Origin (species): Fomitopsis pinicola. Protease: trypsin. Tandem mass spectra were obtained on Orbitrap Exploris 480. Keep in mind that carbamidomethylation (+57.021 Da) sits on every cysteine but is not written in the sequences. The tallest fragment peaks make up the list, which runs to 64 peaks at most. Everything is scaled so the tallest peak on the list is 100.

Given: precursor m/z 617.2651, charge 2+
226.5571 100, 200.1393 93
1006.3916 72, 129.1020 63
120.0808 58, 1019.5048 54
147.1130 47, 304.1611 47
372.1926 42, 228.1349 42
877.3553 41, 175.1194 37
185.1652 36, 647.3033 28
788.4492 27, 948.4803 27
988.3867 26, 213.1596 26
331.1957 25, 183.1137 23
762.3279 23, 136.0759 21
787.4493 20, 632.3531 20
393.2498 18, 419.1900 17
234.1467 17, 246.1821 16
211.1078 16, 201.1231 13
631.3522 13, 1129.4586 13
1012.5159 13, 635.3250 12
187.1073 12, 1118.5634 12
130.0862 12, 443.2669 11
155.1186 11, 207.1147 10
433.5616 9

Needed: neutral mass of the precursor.
Computed: 1232.516 Da. Method: (m/z − 1.00728) × 2.

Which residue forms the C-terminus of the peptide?
It is arginine (R).

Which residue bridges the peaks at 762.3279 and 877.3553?
A gap of 115.0274 fits aspartate (D), residue mass 115.0269.

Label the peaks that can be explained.
175.1194 y_1
200.1393 a_2
211.1078 b_2-NH3
228.1349 b_2
304.1611 y_2
419.1900 y_3
647.3033 y_5
762.3279 y_6
877.3553 y_7
988.3867 y_8-H2O
1006.3916 y_8

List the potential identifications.
  NLEDDIDDER, probability 99%